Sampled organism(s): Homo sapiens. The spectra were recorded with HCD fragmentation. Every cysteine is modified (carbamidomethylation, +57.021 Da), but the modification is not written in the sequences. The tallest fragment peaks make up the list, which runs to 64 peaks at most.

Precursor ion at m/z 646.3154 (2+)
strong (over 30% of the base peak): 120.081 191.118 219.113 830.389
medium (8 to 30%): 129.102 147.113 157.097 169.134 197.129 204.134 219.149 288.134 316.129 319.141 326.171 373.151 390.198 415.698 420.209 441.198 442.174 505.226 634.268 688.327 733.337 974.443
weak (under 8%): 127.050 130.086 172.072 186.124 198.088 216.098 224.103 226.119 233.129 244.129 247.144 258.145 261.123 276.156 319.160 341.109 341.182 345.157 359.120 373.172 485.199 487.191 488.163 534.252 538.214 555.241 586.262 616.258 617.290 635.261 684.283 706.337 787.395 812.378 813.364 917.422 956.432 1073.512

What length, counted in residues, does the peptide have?
Peptide length = 12 residues.

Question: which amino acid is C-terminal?
That is lysine (K).

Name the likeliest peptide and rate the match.
- AFVGSPVEDNEK (99%)

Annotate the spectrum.
191.12 -> a2 | 120.08 -> Imm-F | 219.11 -> b2 | 830.39 -> y7 | 634.27 -> y5 | 505.23 -> y4 | 390.20 -> y3 | 974.44 -> y9 | 441.20 -> int. PVED | 169.13 -> int. PV-CO | 733.34 -> y6 | 129.10 -> y1-H2O | 197.13 -> int. PV | 157.10 -> int. VG | 326.17 -> int. PVE | 415.70 -> y7(2+) | 147.11 -> y1 | 219.15 -> int. FV-CO | 616.26 -> y5-H2O | 226.12 -> int. VGS-H2O | 917.42 -> y8 | 684.28 -> int. PVEDNE | 258.15 -> y2-H2O | 244.13 -> int. VGS | 555.24 -> int. PVEDN | 813.36 -> y7-NH3 | 276.16 -> y2 | 373.17 -> y3-NH3 | 1073.51 -> y10 | 130.09 -> y1-NH3 | 956.43 -> y9-H2O | 787.40 -> b8 | 341.11 -> int. EDN-H2O | 359.12 -> int. EDN | 247.14 -> int. FV | 812.38 -> y7-H2O | 341.18 -> int. VGSP | 488.16 -> int. EDNE

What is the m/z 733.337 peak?
The ion at m/z 733.337 is y6, corresponding to the last 6 residues (VEDNEK), charge 1+.